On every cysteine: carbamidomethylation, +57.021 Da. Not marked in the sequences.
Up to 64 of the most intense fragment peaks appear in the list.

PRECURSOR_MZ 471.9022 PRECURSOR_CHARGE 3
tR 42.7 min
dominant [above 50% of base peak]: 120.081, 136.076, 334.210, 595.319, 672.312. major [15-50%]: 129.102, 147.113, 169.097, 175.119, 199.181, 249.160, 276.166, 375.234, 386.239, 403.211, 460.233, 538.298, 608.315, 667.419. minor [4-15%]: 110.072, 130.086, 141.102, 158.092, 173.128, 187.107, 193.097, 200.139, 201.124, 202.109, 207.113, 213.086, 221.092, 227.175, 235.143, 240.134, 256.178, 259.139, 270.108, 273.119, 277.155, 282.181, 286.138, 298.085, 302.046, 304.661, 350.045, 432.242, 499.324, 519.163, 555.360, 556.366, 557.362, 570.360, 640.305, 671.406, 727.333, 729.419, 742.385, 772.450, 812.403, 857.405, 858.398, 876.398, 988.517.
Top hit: RVM[Oxidation]GPN[Deamidated]FGYVTR [0.98]
Modifications: oxidation on M3 and deamidation on N6
Calculated monoisotopic mass: 1412.6871 Da
Share of listed intensity explained: 59%
Cleavages seen: 10 of 11
Protein: Protein-arginine deiminase type-4 (Padi4, Q9Z183)
Order not shown by the fragments: R1-V2
Peak assignments:
m/z 120.08: b2-NH3++
m/z 136.08: imm. Y
m/z 672.31: b6
m/z 595.32: y5
m/z 375.23: y3
m/z 538.30: y4
m/z 175.12: y1
m/z 460.23: b4
m/z 608.32: b6-CH4SO
m/z 276.17: y2
m/z 403.21: b3
m/z 193.10: internal GY-CO
m/z 742.39: y6
m/z 259.14: y2-NH3
m/z 876.40: b8
m/z 201.12: internal VT
m/z 173.13: internal VT-CO
m/z 256.18: b2
m/z 270.11: internal GPN[Deamidated]
m/z 158.09: y1-NH3
m/z 213.09: internal PN[Deamidated]
m/z 221.09: internal GY
m/z 858.40: b8-H2O
m/z 857.41: y7
m/z 812.40: b8-CH4SO
m/z 202.11: b3++

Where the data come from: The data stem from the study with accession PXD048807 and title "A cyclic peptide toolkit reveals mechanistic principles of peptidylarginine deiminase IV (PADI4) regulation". Sample source (organism): Mus musculus. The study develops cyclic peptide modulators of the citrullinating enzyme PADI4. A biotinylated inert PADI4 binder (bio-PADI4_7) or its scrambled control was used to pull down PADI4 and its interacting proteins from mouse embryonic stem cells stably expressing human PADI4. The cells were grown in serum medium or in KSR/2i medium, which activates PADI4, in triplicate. Recorded for this sample: strain: E14 mouse embryonic stem cells; material: cell lysate; genotype: stable expression of human PADI4; extract: cyclic peptide pull-down. The proteins were cleaved with trypsin. The fragmentation method was HCD, and the measurements were made on Q Exactive.